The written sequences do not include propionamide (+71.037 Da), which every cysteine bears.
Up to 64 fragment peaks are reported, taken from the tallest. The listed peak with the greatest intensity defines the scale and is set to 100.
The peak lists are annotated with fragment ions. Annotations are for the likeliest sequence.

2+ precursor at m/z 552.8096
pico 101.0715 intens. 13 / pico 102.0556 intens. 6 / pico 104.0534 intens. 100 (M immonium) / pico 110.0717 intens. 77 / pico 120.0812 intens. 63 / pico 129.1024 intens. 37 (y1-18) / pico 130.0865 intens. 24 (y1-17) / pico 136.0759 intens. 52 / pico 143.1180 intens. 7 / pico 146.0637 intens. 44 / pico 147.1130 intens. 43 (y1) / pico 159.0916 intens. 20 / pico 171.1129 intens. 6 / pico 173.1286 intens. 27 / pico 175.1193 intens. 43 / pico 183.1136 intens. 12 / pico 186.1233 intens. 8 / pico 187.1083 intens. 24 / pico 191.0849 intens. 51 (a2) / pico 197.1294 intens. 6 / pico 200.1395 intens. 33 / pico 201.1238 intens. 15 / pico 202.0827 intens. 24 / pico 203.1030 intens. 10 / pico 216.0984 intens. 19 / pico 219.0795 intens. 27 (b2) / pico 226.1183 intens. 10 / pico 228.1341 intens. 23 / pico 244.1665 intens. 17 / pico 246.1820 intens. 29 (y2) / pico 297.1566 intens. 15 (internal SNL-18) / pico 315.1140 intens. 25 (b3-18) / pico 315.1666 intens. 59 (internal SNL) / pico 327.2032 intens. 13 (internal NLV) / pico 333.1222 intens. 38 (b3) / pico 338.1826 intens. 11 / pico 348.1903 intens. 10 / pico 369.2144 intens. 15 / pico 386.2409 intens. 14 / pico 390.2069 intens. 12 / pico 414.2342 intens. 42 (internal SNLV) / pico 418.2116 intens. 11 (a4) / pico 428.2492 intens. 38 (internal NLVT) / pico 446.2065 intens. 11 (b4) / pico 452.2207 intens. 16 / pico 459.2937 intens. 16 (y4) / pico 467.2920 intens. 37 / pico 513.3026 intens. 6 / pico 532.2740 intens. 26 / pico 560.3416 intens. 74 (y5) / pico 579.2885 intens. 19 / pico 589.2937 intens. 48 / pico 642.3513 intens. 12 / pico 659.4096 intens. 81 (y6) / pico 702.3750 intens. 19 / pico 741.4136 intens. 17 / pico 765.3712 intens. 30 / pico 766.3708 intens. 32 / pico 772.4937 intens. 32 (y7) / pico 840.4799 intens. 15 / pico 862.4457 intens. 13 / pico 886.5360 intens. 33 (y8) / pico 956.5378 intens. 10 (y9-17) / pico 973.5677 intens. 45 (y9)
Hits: {"MSNLVTNVVK": "very strong, 99%"}
Chemical formula: C47H85N13O15S
Precursor error: +3.4 ppm
Cleavages seen: 8 of 9
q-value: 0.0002
Stretches of unproven order: N7-V8

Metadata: The protease here was trypsin. Instrument used: Q Exactive.